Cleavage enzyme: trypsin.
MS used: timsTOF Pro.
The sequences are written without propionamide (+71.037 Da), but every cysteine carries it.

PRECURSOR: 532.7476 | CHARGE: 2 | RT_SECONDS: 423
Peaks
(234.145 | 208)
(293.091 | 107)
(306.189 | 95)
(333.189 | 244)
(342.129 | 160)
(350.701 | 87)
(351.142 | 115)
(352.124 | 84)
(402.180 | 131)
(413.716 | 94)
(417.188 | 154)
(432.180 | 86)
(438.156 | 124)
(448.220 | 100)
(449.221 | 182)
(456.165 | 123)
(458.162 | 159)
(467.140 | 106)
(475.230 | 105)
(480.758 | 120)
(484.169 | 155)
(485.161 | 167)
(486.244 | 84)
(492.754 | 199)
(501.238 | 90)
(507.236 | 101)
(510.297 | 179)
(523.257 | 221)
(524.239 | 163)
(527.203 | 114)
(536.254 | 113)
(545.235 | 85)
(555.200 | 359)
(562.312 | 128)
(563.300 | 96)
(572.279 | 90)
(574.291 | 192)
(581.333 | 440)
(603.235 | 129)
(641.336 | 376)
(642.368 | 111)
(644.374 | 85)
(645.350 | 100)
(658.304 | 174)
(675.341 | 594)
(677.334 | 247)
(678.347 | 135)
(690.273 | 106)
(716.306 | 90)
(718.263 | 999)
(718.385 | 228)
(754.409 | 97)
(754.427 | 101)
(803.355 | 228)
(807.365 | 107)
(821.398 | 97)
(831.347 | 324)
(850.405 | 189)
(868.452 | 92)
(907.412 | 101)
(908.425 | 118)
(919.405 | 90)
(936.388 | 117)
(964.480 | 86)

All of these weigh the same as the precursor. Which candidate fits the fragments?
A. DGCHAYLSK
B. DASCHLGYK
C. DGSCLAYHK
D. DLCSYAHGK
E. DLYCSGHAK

A

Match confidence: 99%
Fragment matches:
y2: 234.145
y4: 510.297
y5: 581.333
y6: 718.385
y8^2: 475.230
b4: 484.169
b5: 555.200
b6: 718.263
b7: 831.347
a4: 456.165
a5: 527.203
a6: 690.273
a7: 803.355
parent-17^2: 524.239